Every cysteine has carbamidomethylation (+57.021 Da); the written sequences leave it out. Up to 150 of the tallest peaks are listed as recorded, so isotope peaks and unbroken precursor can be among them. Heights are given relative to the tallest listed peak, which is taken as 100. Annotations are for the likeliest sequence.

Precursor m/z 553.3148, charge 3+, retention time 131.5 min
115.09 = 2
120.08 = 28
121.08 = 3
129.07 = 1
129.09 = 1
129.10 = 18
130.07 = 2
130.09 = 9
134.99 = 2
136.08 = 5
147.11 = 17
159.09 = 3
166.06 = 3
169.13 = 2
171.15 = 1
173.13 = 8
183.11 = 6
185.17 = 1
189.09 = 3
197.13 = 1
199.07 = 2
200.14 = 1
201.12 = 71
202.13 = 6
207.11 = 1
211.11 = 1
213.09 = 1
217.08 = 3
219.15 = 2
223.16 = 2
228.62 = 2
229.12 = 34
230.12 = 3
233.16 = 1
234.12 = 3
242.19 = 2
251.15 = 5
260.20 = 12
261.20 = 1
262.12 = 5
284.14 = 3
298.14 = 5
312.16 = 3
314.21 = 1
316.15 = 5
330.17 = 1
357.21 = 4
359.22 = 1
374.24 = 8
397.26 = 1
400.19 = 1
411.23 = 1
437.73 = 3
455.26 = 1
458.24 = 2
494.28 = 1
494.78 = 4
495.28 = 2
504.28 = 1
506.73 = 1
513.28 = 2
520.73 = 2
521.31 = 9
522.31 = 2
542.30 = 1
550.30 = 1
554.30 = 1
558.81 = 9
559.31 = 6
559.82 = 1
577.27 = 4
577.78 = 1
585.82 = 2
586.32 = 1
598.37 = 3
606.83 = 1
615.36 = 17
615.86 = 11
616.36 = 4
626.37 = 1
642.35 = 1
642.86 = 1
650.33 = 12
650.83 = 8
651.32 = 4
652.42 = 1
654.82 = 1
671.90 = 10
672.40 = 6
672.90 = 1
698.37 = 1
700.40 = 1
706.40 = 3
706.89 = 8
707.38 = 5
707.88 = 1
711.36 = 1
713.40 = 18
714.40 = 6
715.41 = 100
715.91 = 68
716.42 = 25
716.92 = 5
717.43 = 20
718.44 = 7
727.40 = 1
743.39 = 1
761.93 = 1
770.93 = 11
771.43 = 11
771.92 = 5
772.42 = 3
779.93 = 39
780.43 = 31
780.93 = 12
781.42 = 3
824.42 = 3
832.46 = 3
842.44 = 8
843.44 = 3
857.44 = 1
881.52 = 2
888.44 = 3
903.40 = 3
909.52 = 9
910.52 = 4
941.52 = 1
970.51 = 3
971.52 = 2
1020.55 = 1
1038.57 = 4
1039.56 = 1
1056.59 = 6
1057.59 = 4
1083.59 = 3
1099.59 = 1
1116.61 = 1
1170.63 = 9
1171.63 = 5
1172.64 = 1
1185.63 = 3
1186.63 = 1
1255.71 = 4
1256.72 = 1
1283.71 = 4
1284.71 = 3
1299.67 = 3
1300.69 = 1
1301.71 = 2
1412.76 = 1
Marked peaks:
147.11,y(1) +K
260.20,y(2) +L
374.24,y(3) +N
521.31,y(4) +F
717.43,y(6) +PV
359.22,y(6)(2+)
832.46,y(7) +D
494.78,y(8)(2+) +R
1116.61,y(9) +Q
558.81,y(9)(2+)
615.36,y(10)(2+) +I
671.90,y(11)(2+) +L
715.41,y(12)(2+) +S
779.93,y(13)(2+) +E
229.12,b(2) +VE
316.15,b(3) +S
941.52,b(8)
1038.57,b(9) +P
642.86,b(11)(2+) +VF
129.10,y(1)-H2O
130.09,y(1)-NH3
242.19,y(2)-H2O
357.21,y(3)-NH3
504.28,y(4)-NH3
700.40,y(6)-NH3
1099.59,y(9)-NH3
550.30,y(9)-NH3(2+)
770.93,y(13)-H2O(2+)
211.11,b(2)-H2O
298.14,b(3)-H2O
411.23,b(4)-H2O
1020.55,b(9)-H2O
201.12,a(2)
169.13,internal PV-CO
189.09,internal ES-CO
197.13,internal PV
199.07,internal ES-H2O
213.09,internal DP
217.08,internal ES
234.12,internal FN-CO
262.12,internal FN
312.16,internal DPV
314.21,internal SLI
330.17,internal ESL
400.19,internal QRD
458.24,internal PVFN
513.28,internal IQRD
120.08,imm(F)
121.08,imm(F)+i
202.13,a(2)+i
230.12,b(2)+i
261.20,y(2)+i
495.28,y(8)(2+)+i
522.31,y(4)+i
559.31,y(9)(2+)+i
559.82,y(9)(2+)+2i
615.86,y(10)(2+)+i
616.36,y(10)(2+)+2i
672.40,y(11)(2+)+i
672.90,y(11)(2+)+2i
715.91,y(12)(2+)+i
716.42,y(12)(2+)+2i
716.92,y(12)(2+)+3i
718.44,y(6)+i
771.43,y(13)-H2O(2+)+i
780.43,y(13)(2+)+i
780.93,y(13)(2+)+2i
1039.56,b(9)+i
Possible identities: {"VESLIQRDPVFNLK": 0.99}
Modifications: none
Formula: C75H124N20O22
Precursor mass error: +1.6 ppm
Explained intensity: 73%
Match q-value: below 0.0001
Species: Mus musculus

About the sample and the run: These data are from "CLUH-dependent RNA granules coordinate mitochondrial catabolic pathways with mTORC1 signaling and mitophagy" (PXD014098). Source species: Mus musculus. The study asks how the mRNA-binding protein CLUH organises mitochondrial metabolism in liver cells in response to nutrients. Label-free proteomics compared primary hepatocytes from liver-specific Cluh knockout mice and wild-type littermates, under basal glucose-rich medium and after 2 h of HBSS starvation. The sample: material: primary hepatocytes; genotype: liver-specific Cluh knockout. The digesting enzyme was trypsin. The instrument in this experiment was Q Exactive; ions were fragmented by HCD.